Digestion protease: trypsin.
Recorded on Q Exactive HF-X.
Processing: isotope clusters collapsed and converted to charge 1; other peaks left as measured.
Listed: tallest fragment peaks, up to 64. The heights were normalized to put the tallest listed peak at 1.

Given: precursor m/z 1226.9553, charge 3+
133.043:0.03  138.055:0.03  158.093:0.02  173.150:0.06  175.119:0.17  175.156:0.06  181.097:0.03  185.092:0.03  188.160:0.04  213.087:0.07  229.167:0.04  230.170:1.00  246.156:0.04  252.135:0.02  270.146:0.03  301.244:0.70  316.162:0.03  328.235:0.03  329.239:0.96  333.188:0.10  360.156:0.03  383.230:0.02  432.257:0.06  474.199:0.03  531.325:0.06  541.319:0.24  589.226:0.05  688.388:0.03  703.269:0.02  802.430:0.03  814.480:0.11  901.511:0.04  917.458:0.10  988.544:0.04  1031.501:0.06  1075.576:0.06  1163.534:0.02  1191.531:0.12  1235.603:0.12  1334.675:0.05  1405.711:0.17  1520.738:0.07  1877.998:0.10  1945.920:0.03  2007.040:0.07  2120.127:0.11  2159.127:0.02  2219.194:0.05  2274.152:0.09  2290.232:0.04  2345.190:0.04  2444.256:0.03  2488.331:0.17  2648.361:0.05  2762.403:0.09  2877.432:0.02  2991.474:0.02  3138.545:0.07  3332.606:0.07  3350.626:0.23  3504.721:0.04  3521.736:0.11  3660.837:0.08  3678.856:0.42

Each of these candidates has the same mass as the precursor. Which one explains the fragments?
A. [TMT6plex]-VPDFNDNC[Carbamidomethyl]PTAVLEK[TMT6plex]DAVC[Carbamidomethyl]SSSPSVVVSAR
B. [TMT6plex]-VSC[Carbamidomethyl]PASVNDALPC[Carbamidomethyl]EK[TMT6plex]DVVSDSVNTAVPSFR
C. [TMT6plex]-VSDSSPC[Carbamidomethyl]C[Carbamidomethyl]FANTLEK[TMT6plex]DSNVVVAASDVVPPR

[TMT6plex]-VPDFNDNC[Carbamidomethyl]PTAVLEK[TMT6plex]DAVC[Carbamidomethyl]SSSPSVVVSAR, candidate A. Matches (b and y ions) = 37 for A, 4 for B and 6 for C.

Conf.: 0.99
Annotation: y1+ at 175.119, y2+ at 246.156, y3+ at 333.188, y4+ at 432.257, y5+ at 531.325, y8+ at 814.480, y9+ at 901.511, y10+ at 988.544, y11+ at 1075.576, y12+ at 1235.603, y13+ at 1334.675, y14+ at 1405.711, y15+ at 1520.738, y16+ at 1877.998, y17+ at 2007.040, y18+ at 2120.127, y19+ at 2219.194, y20+ at 2290.232, y22+ at 2488.331, y23+ at 2648.361, y24+ at 2762.403, y25+ at 2877.432, y26+ at 2991.474, y27+ at 3138.545, y29+ at 3350.626, b1+ at 329.239, b3+ at 541.319, b4+ at 688.388, b5+ at 802.430, b6+ at 917.458, b7+ at 1031.501, b8+ at 1191.531, b15+ at 2159.127, b16+ at 2274.152, b17+ at 2345.190, b18+ at 2444.256, b29+ at 3504.721, y1-NH3+ at 158.093, y3-NH3+ at 316.162, y29-H2O+ at 3332.606, a1+ at 301.244, a8+ at 1163.534, precursor+ at 3678.856, int(SP) at 185.092, int(PD) at 213.087, int(PTA-H2O) at 252.135, int(PTA) at 270.146, int(PDF) at 360.156, int(PSVV) at 383.230, int(PDFN) at 474.199, int(PDFND) at 589.226, int(PDFNDN) at 703.269, immonium C(cam) at 133.043, cleaved tag at 230.170